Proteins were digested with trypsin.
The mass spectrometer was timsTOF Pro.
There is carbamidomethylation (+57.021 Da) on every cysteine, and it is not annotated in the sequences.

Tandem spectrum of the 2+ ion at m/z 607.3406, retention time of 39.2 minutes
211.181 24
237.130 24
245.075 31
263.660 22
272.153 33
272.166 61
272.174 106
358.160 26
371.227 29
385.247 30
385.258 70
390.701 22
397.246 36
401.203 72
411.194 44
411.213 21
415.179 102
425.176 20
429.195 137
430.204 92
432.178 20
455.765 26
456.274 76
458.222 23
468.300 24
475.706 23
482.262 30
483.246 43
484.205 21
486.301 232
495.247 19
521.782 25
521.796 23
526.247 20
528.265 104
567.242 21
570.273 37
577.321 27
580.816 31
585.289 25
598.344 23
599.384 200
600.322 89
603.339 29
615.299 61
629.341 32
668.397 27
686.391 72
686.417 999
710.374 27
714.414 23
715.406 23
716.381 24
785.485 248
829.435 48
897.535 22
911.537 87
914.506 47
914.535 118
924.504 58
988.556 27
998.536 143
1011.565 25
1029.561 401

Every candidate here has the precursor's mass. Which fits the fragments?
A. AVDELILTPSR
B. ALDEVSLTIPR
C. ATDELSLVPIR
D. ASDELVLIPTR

Choice B, ALDEVSLTIPR. The b and y ion matches total 3 for A, 12 for B, 2 for C and 3 for D.

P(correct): 99%
Fragment annotation:
* 686.417 = y6
* 1029.561 = y9
* 785.485 = y7
* 486.301 = y4
* 599.384 = y5
* 429.195 = b4
* 914.535 = y8
* 272.174 = y2
* 528.265 = b5
* 401.203 = a4
* 385.258 = y3
* 615.299 = b6
* 272.166 = a3
* 924.504 = b9-H2O
* 829.435 = b8
* 411.194 = b4-H2O
* 245.075 = DE internal
* 668.397 = y6-H2O
* 710.374 = b7-H2O
* 358.160 = LDE internal
* 1011.565 = y9-H2O
* 468.300 = y4-H2O
* 598.344 = prec-H2O++